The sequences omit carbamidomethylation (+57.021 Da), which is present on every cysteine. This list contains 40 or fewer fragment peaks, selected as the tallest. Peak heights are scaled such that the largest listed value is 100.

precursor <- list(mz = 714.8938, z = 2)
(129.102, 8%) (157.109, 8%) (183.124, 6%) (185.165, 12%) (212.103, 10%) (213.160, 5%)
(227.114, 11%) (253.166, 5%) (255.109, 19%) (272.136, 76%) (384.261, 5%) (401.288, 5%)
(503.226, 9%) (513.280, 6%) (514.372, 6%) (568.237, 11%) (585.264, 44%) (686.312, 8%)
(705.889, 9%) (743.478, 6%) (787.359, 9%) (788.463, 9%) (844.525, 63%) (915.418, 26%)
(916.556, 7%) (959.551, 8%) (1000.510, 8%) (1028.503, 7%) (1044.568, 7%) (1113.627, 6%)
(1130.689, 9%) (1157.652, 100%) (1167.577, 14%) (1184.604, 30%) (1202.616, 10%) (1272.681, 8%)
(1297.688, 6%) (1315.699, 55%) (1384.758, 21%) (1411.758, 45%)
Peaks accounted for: 401.288 is y3, 514.372 is y4, 743.478 is y6, 844.525 is y7, 959.551 is y8, 1157.652 is y10, 1272.681 is y11, 272.136 is b2, 585.264 is b5, 686.312 is b6, 787.359 is b7, 915.418 is b8, 1028.503 is b9, 1184.604 is b10, 1297.688 is b11, 384.261 is y3-NH3, 255.109 is b2-NH3, 568.237 is b5-NH3, 1167.577 is b10-NH3, 1000.510 is a9, 705.889 is prec-H2O 2+
Best hit: RDPTDTTQIRLL
Conf.: 99%
Runners-up: none
Formula: C60H105N19O21; Monoisotopic mass: 1427.7732 Da; Mass error: -0.1 ppm; Source protein: NADH-cytochrome b5 reductase (hpo-19, O16521); Residues: 204-215; Protein's organism: Caenorhabditis elegans; Measured neutral mass: 1427.773 Da

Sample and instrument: In terms of species, the sample is from Caenorhabditis elegans. Conditions of this sample: strain: syp-4::ha(ie29); gfp::cosa-1(meIs8); genotype: HA-tagged SYP-4, GFP-tagged COSA-1; material: meiotic nuclei from germline; time: young adult (48 hours after L1); medium: peptone-enriched nematode growth medium with E. coli OP50; treatment: bait: anti-HA antibody (SYP-4::HA); extract: anti-HA immunoprecipitation, in-gel digestion. enzyme=chymotrypsin.